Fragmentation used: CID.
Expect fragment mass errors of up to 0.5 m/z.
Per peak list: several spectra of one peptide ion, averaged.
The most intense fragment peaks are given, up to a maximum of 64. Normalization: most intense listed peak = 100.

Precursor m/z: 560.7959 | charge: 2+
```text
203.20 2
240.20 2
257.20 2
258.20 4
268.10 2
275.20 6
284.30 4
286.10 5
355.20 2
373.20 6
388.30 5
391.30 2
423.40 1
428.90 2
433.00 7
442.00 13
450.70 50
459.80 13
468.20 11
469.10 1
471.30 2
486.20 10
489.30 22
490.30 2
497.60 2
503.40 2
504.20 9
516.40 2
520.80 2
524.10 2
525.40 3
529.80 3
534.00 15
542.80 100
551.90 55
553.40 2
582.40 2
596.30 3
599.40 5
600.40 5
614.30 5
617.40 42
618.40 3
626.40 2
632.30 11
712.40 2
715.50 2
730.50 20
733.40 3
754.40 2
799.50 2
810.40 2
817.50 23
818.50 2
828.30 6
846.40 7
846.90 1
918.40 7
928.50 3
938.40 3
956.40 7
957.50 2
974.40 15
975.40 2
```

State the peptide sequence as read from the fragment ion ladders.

The precursor ion (m/z 560.7959, charge 2+) has a neutral mass of 1119.577 Da.

For the y series, read from the C-terminus and start from water plus a proton (19.018):
y2 275.20: +256.18 = maybe K/Q + K/Q
y3 388.30: +113.10 = L/I
y4 489.30: +101.00 = T
y5 617.40: +128.10 = K/Q
y6 730.50: +113.10 = L/I
y7 817.50: +87.00 = S
Between the last y ion and the whole peptide (MH+): 303.08 = a mass that would fit F + R, or M(+15.99) + R

b ions read from the N-terminal end; the starting point is a proton (1.007):
b 504.20: +503.19 = a gap (residues unknown)
b 632.30: +128.10 = K/Q
b 733.40: +101.10 = T
b 846.40: +113.00 = L/I
b 974.40: +128.00 = K/Q
End of the b ladder to MH+ - H2O: 128.17 = K/Q

Reading, N- to C-terminus: {303.08}SL(K/Q)TL(K/Q)(K/Q) (unresolved stretches are given as masses). L = Leu or Ile.

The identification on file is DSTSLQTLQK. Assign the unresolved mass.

DST weighs 303.107, for the gap of 303.08.
The whole peptide comes to 1119.577 Da, against 1119.577 measured.

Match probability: 99%
Labelled peaks: {"y2": 275.20, "y3": 388.30, "y4": 489.30, "y5": 617.40, "y6": 730.50, "y7": 817.50, "y8^2+": 459.80, "b5": 504.20, "b6": 632.30, "b7": 733.40, "b8": 846.40, "b9": 974.40, "y2-18": 257.20, "y2-17": 258.20, "y5-18": 599.40, "y5-17": 600.40, "y8-18^2+": 450.70, "b3-18": 286.10, "b4-18": 373.20, "b5-18": 486.20, "b6-18": 614.30, "b9-18": 956.40, "precursor-18^2+": 551.90, "y4 M+1": 490.30, "y5 M+1": 618.40, "b9 M+1": 975.40}